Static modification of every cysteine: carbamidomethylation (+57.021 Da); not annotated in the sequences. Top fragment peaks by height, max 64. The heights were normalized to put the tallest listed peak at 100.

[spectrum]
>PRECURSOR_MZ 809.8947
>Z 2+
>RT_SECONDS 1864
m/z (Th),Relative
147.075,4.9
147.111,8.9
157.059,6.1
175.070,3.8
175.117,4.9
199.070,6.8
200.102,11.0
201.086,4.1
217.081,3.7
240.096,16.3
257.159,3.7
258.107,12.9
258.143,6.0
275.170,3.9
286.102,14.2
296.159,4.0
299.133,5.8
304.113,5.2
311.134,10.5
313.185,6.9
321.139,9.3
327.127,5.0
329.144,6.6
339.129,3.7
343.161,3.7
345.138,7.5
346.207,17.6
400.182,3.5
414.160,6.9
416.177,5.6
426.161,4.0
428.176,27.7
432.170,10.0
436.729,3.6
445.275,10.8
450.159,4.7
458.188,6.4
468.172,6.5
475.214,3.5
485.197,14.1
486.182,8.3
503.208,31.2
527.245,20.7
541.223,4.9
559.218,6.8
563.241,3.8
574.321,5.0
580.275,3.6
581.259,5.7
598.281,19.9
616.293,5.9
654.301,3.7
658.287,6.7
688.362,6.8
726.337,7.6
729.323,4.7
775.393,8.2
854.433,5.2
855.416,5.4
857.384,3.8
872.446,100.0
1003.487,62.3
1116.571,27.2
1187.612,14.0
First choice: SSEQAIMPSNEVAQK (99%)
Mods: none
Elemental formula: C66H111N19O26S
Monoisotopic mass: 1617.7668 Da
Precursor error: +4.9 ppm
Matched intensity: 86%
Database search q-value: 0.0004
Peaks accounted for: y8 at 872.446; y9 at 1003.487; b5 at 503.208; internal-PSNE at 428.176; y10 at 1116.571; internal-PSNEV at 527.245; b6-H2O at 598.281; y3 at 346.207; internal-EQ-H2O at 240.096; b3-H2O at 286.102; b5-H2O at 485.197; y11 at 1187.612; internal-EQ at 258.107; internal-QA at 200.102; y4 at 445.275; internal-EQA-H2O at 311.134; b4 at 432.170; y1 at 147.111; b5-NH3 at 486.182; y7 at 775.393; internal-SEQ at 345.138; internal-QAI at 313.185; b4-H2O at 414.160; y6 at 688.362; internal-SE-H2O at 199.070; internal-EQA at 329.144; b2-H2O at 157.059; y2-NH3 at 258.143; b6 at 616.293; internal-PSN at 299.133; internal-SEQA at 416.177; y8-NH3 at 855.416; b3 at 304.113; y8-H2O at 854.433; y5 at 574.321; internal-SEQ-H2O at 327.127; a2 at 147.075; b7-H2O at 729.323; y2 at 275.170; b2 at 175.070; internal-NEV at 343.161; internal-SE at 217.081; y2-H2O at 257.159; y8^2 at 436.729; a5 at 475.214

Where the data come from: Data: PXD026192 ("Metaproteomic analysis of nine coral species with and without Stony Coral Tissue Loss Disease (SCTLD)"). The sample: organism: Meandrina meandrites; material: coral nubbin (tissue with skeleton). Cleaved with trypsin. Recorded on Orbitrap Fusion Lumos.